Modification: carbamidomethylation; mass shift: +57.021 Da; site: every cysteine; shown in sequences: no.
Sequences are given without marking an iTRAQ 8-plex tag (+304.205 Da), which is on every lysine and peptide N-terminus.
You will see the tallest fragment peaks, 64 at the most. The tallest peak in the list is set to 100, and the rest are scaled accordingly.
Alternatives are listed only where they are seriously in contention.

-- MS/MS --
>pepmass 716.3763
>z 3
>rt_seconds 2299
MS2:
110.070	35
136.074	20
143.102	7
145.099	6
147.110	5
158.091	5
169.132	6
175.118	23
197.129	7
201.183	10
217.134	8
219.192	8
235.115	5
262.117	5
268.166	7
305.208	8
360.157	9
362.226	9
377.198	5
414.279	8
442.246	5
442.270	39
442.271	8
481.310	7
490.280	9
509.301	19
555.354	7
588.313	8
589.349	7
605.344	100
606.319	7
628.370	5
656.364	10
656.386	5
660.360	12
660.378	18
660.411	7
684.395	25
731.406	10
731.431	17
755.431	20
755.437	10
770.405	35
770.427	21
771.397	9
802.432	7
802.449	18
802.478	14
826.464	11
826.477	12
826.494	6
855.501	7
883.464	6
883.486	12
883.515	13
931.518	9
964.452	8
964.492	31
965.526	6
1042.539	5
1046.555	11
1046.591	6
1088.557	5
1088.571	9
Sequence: HIEAAFDQEAAAVLMAR
Assignment confidence: high
Runners-up: n/a
Theoretical neutral mass: 2146.1148 Da | Share of listed intensity explained: 28% | Backbone bonds with an ion: 14 of 16 | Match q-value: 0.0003 | Organism: Felis catus | Residues the ladder does not order: F6-D7, M15-A16
Interpreted peaks: 110.070 = imm H | 684.395 = b3 | 175.118 = y1 | 802.449 = y8 | 660.378 = y6 | 731.431 = y7 | 826.477 = b5 | 755.437 = b4 | 1088.571 = b7 | 490.280 = y4 | 931.518 = y9 | 414.279 = a1 | 442.271 = b1 | 589.349 = y5 | 555.354 = b2 | 377.198 = y3 | 1042.539 = y10-NH3 | 158.091 = y1-NH3

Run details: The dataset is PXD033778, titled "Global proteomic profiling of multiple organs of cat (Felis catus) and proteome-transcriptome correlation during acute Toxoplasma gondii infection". In terms of species, the sample is from Felis catus. Conditions of this sample: time: 7 days post-infection. For digestion, trypsin was used. Spectrometer: TripleTOF 5600.